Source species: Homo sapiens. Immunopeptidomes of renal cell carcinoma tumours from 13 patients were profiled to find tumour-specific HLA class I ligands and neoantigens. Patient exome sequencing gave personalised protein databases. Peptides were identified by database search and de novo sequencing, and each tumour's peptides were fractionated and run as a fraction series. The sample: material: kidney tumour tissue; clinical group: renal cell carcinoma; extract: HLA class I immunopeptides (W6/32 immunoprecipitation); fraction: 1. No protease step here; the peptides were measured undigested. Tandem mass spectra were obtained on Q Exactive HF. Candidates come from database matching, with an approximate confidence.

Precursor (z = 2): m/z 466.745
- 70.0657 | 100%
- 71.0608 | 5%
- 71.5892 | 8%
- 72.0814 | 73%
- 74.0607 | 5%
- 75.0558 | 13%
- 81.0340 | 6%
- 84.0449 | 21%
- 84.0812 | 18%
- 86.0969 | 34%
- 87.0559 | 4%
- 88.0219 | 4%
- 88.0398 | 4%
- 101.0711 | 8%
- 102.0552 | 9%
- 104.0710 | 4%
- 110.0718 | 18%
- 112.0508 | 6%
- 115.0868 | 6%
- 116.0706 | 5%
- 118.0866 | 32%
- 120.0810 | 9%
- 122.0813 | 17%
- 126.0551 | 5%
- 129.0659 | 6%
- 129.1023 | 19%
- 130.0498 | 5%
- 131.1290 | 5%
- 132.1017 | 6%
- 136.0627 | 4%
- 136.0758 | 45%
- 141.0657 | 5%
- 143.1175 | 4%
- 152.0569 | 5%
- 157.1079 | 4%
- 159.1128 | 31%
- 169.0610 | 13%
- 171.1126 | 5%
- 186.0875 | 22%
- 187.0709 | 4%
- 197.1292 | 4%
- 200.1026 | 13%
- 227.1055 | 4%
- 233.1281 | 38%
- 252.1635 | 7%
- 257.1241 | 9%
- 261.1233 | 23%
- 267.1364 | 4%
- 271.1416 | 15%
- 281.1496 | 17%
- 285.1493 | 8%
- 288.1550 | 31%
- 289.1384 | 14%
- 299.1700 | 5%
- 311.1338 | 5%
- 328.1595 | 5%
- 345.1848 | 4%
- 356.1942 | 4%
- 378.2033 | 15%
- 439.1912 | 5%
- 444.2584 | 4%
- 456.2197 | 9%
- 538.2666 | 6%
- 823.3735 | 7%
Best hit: GQAQAVPYV (near certain, 98%)
Modifications: none
Bonds covered: 6 of 8
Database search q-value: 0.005
Taxon: Homo sapiens
Order not shown by the fragments: G1-Q2, Q4-A5
Peak annotations: 70.0657 is P immonium, 72.0814 is V immonium, 84.0449 is Q-17 immonium, 101.0711 is Q immonium, 118.0866 is y1, 136.0758 is Y immonium, 143.1175 is int AV-28, 169.0610 is b2-17, 171.1126 is int AV, 186.0875 is b2, 197.1292 is int VP, 200.1026 is int QA, 233.1281 is int PY-28, 257.1241 is b3, 261.1233 is int PY, 271.1416 is int AQA, 281.1496 is y2, 299.1700 is int QAV, 328.1595 is int QAQ, 378.2033 is y3, 439.1912 is b5-17, 456.2197 is b5, 538.2666 is b6-17